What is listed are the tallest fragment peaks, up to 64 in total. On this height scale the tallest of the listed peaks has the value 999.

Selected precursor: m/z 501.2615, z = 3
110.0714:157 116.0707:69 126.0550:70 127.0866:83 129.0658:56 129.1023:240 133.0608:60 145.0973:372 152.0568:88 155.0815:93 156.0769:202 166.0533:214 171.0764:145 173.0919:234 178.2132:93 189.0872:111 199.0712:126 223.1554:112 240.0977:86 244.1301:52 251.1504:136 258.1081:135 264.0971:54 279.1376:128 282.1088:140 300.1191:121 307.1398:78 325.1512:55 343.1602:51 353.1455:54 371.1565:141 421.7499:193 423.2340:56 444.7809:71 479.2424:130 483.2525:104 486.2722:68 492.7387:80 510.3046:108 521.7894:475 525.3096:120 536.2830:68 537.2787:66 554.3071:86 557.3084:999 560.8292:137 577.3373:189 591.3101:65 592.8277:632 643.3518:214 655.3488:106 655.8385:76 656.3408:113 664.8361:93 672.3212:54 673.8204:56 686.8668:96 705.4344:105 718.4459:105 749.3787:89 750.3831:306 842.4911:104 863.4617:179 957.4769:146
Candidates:
  ESTAAAEHKGKIIM(+15.99) [99%]
Mods: oxidation on M14
Intensity explained: 56%
Bonds covered: 11 of 13
Precursor neutral mass: 1500.763 Da
Residues whose order the peaks leave open: G10-I12
Peak assignments: 166.0533 (y1) | 279.1376 (y2) | 577.3373 (y5) | 705.4344 (y6) | 842.4911 (y7) | 421.7499 (y7++) | 486.2722 (y8++) | 521.7894 (y9++) | 557.3084 (y10++) | 592.8277 (y11++) | 643.3518 (y12++) | 686.8668 (y13++) | 525.3096 (y10-CH4SO++) | 560.8292 (y11-CH4SO++) | 199.0712 (b2-H2O) | 300.1191 (b3-H2O) | 371.1565 (b4-H2O) | 189.0872 (a2) | 145.0973 (internal TA-CO) | 155.0815 (internal TA-H2O) | 173.0919 (internal TA) | 244.1301 (internal TAA) | 343.1602 (internal AAAE) | 110.0714 (imm(H))

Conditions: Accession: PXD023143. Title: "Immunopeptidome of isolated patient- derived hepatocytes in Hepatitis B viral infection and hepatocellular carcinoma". Origin (species): Homo sapiens. Sample details: extract: HLA-I bound peptides (immunoprecipitation). Note that the peptides were measured with no protease digestion. The fragmentation method was HCD, and the measurements were made on Orbitrap Fusion Lumos.